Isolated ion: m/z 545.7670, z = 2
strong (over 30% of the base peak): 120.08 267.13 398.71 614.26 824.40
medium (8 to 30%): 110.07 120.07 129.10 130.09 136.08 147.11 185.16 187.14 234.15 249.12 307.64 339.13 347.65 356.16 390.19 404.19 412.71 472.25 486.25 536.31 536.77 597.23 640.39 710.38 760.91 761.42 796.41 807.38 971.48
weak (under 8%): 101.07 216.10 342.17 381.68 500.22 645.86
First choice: NNDRNPLFT 98%
Modified residues: none; Formula: C46H71N15O16; Theoretical neutral mass: 1089.5203 Da; Mass error: -0.8 ppm; Matched intensity: 55%; Bond coverage: 5 of 8; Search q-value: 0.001; Organism: Homo sapiens; Precursor neutral mass: 1089.519 Da; Order not fixed by the main ion series: N1-R4
Fragment assignments: 120.07 [y1]; 120.08 [imm(F)]; 249.12 [y2-H2O]; 267.13 [y2]; 307.64 [b5^2]; 347.65 [b6-NH3^2]; 356.16 [b6^2]; 404.19 [b7-NH3^2]; 412.71 [b7^2]; 500.22 [b4]; 597.23 [b5-NH3]; 614.26 [b5]; 796.41 [a7]; 807.38 [b7-NH3]; 824.40 [b7]; 971.48 [b8]

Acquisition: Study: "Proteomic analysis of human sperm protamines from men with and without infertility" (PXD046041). The sample comes from Homo sapiens. The study assesses protamine isoforms and post-translational modifications in human sperm to find how they differ in infertile men with reduced sperm motility or low sperm count. Sperm from fertile normozoospermic men, infertile asthenozoospermic men and infertile oligoasthenoteratozoospermic men were analysed by top-down and bottom-up LC-MS. These bottom-up runs digest gel-isolated protamine bands with trypsin, chymotrypsin or elastase. Proteins were cut into peptides with trypsin. The spectra were recorded on Orbitrap Fusion Lumos.